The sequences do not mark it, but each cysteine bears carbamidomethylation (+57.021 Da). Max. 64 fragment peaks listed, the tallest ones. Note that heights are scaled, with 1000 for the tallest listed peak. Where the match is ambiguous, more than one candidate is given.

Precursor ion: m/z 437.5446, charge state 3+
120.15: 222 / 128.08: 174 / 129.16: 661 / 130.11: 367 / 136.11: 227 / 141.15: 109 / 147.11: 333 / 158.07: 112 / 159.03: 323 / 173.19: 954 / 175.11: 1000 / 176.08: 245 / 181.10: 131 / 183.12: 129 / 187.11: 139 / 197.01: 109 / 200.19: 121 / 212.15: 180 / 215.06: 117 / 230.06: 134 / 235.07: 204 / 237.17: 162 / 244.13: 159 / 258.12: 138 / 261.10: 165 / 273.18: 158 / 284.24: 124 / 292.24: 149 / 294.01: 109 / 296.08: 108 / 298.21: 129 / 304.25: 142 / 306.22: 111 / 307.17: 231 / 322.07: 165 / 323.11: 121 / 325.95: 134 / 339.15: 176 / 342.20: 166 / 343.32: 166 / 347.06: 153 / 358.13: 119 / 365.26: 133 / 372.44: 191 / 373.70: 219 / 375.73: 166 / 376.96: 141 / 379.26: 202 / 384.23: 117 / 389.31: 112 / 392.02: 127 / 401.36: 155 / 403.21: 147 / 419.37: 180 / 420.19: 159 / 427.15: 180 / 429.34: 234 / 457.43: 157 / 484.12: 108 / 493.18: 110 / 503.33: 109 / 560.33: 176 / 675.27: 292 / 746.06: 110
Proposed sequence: KESEPGSSASFGK, fair, 75%
Neutral mass: 1309.612 Da
Explained peaks:
173.19,b3^2+
129.16,y1-H2O
147.11,y1
120.15,immonium F
419.37,y9^2+
342.20,y7^2+
258.12,b2
230.06,a2
358.13,b7^2+

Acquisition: Source species: Homo sapiens. Experimental condition: material: primary NK cells; treatment: feeder cell co-culture; time: 7 days. The proteins underwent trypsin digestion. The mass spectrometer used was Orbitrap Fusion Lumos, with HCD as the fragmentation method. Low-resolution MS/MS; allow 0.5 m/z on fragment masses.